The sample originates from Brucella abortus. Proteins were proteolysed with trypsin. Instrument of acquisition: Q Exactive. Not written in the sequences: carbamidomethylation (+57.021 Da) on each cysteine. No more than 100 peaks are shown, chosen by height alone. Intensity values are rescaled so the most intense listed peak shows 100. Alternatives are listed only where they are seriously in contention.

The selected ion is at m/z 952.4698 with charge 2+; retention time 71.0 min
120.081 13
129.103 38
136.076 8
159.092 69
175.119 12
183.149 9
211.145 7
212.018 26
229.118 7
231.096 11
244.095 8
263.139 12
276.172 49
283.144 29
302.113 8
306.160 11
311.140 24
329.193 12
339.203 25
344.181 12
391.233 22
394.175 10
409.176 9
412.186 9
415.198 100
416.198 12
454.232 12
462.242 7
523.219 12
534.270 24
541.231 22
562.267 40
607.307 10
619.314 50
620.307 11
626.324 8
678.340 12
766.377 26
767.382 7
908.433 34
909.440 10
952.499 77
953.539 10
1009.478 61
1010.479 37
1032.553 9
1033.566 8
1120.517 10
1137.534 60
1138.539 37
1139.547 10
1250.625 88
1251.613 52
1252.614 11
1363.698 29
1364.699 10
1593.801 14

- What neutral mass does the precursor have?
  Mass (neutral) 1902.925 Da, computed as (m/z − 1.00728) × 2.

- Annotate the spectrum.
  y11 = 1250.625, y9 = 1009.478, y10 = 1137.534, y10 M+1 = 1138.539, y9 M+1 = 1010.479, y8 = 908.433, y12 = 1363.698, a2 = 283.144, b2 = 311.140, b4 = 541.231, y14 = 1593.801, F immonium = 120.081, int TEI = 344.181, y1 = 175.119, b4-H2O = 523.219, y6 = 678.340, int TE = 231.096, y8 M+1 = 909.440, y10 M+2 = 1139.547, y5 = 607.307, b3-H2O = 394.175, y12 M+1 = 1364.699, y10-NH3 = 1120.517, b3 = 412.186, Y immonium = 136.076

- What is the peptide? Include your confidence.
  YFTEILQTTEAGMMIR
Chance of being right: 99%

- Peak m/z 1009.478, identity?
  m/z 1009.478 is y9: the last 9 residues (TTEAGMMIR), charge 1+.